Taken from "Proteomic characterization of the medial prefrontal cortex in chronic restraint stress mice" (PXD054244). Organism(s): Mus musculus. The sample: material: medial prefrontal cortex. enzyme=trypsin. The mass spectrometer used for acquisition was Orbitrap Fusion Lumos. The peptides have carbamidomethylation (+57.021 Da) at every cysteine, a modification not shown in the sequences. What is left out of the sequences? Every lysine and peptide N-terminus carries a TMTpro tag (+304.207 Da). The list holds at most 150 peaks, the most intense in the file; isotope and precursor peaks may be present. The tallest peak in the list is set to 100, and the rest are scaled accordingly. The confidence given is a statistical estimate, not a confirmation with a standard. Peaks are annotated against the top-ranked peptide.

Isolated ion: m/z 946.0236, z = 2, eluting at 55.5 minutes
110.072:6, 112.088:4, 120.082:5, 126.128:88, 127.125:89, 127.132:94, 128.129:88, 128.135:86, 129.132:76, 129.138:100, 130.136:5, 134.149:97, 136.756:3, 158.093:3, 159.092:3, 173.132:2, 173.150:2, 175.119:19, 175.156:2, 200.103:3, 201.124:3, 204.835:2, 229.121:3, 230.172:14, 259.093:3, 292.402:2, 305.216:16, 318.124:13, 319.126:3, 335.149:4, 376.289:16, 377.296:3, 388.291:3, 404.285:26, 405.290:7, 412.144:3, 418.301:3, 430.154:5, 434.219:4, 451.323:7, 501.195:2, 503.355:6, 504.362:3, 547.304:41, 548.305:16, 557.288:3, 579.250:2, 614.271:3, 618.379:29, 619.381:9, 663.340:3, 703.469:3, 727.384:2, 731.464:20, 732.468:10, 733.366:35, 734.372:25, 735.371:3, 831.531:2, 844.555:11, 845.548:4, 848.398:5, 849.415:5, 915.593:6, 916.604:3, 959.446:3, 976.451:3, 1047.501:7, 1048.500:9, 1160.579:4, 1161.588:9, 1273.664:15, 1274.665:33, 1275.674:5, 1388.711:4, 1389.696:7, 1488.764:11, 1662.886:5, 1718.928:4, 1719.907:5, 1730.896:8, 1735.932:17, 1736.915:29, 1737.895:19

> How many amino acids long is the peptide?
Residues: 14.

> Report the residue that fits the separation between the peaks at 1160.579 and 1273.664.
The gap comes to 113.085. The residue that fits is leucine or isoleucine (L/I), residue mass 113.084.

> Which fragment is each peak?
- 175.12: y1+ +R
- 335.15: y2+ +C
- 434.22: y3+ +V
- 547.30: y4+ +I
- 733.37: y6+ +AD
- 848.40: y7+ +D
- 976.45: y8+ +Q
- 1047.50: y9+ +A
- 1160.58: y10+ +L
- 1273.66: y11+ +L
- 1388.71: y12+ +D
- 404.29: b1+ +V
- 503.36: b2+ +V
- 618.38: b3+ +D
- 731.46: b4+ +L
- 844.56: b5+ +L
- 915.59: b6+ +A
- 158.09: y1-NH3+
- 318.12: y2-NH3+
- 959.45: y8-NH3+
- 376.29: a1+
- 703.47: a4+
- 200.10: int(AQ)
- 201.12: int(DL-CO)
- 229.12: int(DL)
- 112.09: imm. R-NH3
- 305.22: tag ion
- 126.13: tag reporter
- 127.13: tag reporter
- 127.13: tag reporter
- 128.13: tag reporter
- 128.14: tag reporter
- 129.13: tag reporter
- 129.14: tag reporter
- 130.14: tag reporter
- 134.15: tag reporter
- 319.13: y2-NH3+ isotope
- 377.30: a1+ isotope
- 405.29: b1+ isotope
- 504.36: b2+ isotope
- 548.31: y4+ isotope
- 619.38: b3+ isotope
- 732.47: b4+ isotope
- 734.37: y6+ isotope
- 735.37: y6+ 2nd isotope
- 916.60: b6+ isotope
- 1048.50: y9+ isotope

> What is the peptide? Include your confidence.
1. VVDLLAQDADIVCR - 99%

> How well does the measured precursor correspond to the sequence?
Calc. m/z 946.0175, error +6.4 ppm.